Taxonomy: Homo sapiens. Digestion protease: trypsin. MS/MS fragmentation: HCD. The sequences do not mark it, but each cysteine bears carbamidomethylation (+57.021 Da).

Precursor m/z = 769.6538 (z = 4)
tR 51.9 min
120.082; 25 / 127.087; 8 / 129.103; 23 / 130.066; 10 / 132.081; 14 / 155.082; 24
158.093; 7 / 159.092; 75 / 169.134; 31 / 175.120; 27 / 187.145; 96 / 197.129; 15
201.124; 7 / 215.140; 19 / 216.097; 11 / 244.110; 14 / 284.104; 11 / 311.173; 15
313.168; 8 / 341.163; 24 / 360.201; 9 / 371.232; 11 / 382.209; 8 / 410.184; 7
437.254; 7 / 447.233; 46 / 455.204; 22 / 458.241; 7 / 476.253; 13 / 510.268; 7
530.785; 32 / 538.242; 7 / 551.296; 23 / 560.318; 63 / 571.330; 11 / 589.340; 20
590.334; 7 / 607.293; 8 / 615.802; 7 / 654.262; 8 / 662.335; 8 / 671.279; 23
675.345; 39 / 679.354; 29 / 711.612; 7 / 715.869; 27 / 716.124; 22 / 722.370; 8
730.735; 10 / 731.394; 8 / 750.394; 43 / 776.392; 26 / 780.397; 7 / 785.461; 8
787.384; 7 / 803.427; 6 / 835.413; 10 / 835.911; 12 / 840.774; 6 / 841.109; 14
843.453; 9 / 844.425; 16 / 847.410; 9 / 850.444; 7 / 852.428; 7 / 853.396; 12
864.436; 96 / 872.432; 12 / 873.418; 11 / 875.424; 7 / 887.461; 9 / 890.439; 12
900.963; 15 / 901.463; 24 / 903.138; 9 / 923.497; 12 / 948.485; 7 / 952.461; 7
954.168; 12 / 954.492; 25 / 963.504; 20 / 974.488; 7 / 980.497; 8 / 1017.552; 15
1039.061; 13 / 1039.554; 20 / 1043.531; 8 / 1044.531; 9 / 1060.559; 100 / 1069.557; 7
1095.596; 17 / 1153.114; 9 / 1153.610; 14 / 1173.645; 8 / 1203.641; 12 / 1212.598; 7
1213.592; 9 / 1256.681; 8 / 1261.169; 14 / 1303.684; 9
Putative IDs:
1) TLPGWNTDISNARAFKELPVNAQNYVR with an M+1 precursor | fairly confident, 90%
Modified residues: none | Formula: C137H212N40O41 | Cleavages seen: 15 of 26 | Protein match: Adenylosuccinate synthetase isozyme 2 (ADSS2, P30520)
Assigned peaks: 175.120: y1 | 437.254: y3 | 551.296: y4 | 679.354: y5 | 750.394: y6 | 864.436: y7 | 963.504: y8 | 1060.559: y9 | 530.785: y9++ | 1173.645: y10 | 1039.061: y18++ | 1095.596: y19++ | 730.735: y19+++ | 1153.114: y20++ | 1203.641: y21++ | 840.774: y22+++ | 954.168: y25+++ | 715.869: y25++++ | 215.140: b2 | 158.093: y1-NH3 | 662.335: y5-NH3 | 847.410: y7-NH3 | 1043.531: y9-NH3 | 197.129: b2-H2O | 980.497: b9-H2O | 187.145: a2 | 127.087: internal-PG-CO | 155.082: internal-PG | 201.124: internal-IS | 216.097: internal-NT | 244.110: internal-GW | 311.173: internal-PVN | 341.163: internal-PGW | 371.232: internal-KEL | 382.209: internal-PVNA | 455.204: internal-PGWN | 476.253: internal-AFKE | 510.268: internal-PVNAQ | 671.279: internal-PGWNTD | 120.082: F immonium | 159.092: W immonium | 716.124: y25++++ isotope | 841.109: y22+++ isotope | 1039.554: y18++ isotope | 1044.531: y9-NH3 isotope | 1153.610: y20++ isotope